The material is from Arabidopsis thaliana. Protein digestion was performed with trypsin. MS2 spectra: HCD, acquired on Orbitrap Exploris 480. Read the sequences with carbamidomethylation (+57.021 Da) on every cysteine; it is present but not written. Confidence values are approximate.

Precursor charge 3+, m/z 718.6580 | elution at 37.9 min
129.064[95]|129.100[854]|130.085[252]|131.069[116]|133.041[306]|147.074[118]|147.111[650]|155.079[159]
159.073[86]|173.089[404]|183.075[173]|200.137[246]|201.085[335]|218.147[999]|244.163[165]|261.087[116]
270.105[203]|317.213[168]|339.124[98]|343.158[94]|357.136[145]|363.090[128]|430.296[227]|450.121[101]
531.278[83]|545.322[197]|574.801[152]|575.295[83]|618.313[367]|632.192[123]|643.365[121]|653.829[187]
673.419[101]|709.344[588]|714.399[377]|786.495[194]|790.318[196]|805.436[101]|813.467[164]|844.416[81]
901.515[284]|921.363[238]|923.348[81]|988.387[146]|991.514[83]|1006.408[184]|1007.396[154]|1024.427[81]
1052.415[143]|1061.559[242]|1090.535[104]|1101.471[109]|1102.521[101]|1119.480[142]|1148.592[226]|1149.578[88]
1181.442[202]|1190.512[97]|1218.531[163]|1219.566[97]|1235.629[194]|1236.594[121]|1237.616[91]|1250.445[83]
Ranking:
  SSSERGGEMMECVAAEAKPK (highly likely, 90%)
Chemical formula: C85H144N26O33S3 | Precursor mass error: -1.4 ppm | Matched intensity: 30% | Observed mass: 2152.952 Da | Residues the ladder does not order: S1-E8, A15-K18
Fragment annotation: 129.100 y1-H2O, 130.085 y1-NH3, 133.041 Imm-C(cam), 147.074 a2, 147.111 y1, 244.163 y2, 643.365 y6, 714.399 y7, 790.318 b8, 813.467 y8, 921.363 b9, 1052.415 b10, 1102.521 y10, 1181.442 b11
Looks chimeric with: EASSCDLKDLVAK, 2+, precursor 718.36. Ions: 201.085 b2, 218.147 y2, 317.213 y3, 430.296 y4, 545.322 y5, 673.419 y6, 786.495 y7, 1006.408 b9, 1061.559 y9, 1119.480 b10